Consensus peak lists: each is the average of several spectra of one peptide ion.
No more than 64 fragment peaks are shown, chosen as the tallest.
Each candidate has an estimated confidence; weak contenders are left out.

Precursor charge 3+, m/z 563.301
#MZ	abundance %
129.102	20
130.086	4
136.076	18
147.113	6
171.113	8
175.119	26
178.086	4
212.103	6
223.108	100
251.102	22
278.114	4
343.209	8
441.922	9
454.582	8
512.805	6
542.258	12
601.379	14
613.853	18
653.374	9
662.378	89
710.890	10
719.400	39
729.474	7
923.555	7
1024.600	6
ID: SYNPTTTGHKGQIKR
Conf.: very strong
Share of listed intensity explained: 85% | Protein match: Acetolactate synthase isozyme 3 large subunit (ilvI, P00893) | Residues whose order the peaks leave open: S1-Y2, G8-H9, G11-K14
Identified fragments:
a2+	223.108
y12++	662.378
y13++	719.400
y1+	175.119
b2+	251.102
y11++	613.853
immonium Y	136.076
y5+	601.379
y13-NH3++	710.890
y12+++	441.922
y12-H2O++	653.374
y8+	923.555
y6+	729.474
y9++	512.805
internal NP	212.103
y9+	1024.600
internal YN	278.114

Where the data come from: Source species: Escherichia coli. The peptide ions were fragmented by HCD.